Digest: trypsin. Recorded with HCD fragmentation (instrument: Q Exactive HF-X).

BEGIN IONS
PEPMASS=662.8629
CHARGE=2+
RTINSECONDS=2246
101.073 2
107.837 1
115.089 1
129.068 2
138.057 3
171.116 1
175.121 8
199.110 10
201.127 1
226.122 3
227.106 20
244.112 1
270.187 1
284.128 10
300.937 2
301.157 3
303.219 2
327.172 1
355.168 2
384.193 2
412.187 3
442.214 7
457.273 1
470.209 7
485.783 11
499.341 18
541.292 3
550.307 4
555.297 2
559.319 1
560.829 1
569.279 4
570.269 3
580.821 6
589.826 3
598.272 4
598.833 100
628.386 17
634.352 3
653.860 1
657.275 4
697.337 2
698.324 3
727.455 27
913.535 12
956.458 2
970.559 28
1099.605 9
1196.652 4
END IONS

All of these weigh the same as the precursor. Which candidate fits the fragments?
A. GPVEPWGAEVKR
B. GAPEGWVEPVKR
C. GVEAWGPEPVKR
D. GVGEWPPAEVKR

Answer: B
Tally of matched b and y ions: 3 for A, 20 for B, 6 for C and 3 for D.

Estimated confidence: 99%
Assigned peaks:
598.833	y10++
970.559	y8
727.455	y6
227.106	internal PE
499.341	y4
628.386	y5
913.535	y7
485.783	y8++
199.110	internal PE-CO
284.128	internal PEG
1099.605	y9
175.121	y1
470.209	internal PEGW
550.307	y9++
598.272	b6
1196.652	y10
569.279	internal PEGWV
698.324	internal PEGWVE
412.187	b5
226.122	b3
634.352	y11++
589.826	y10-H2O++
101.073	a2
129.068	b2
355.168	b4
384.193	a5
303.219	y2
697.337	b7
327.172	a4
244.112	internal GW
457.273	y7++
653.860	precursor-H2O++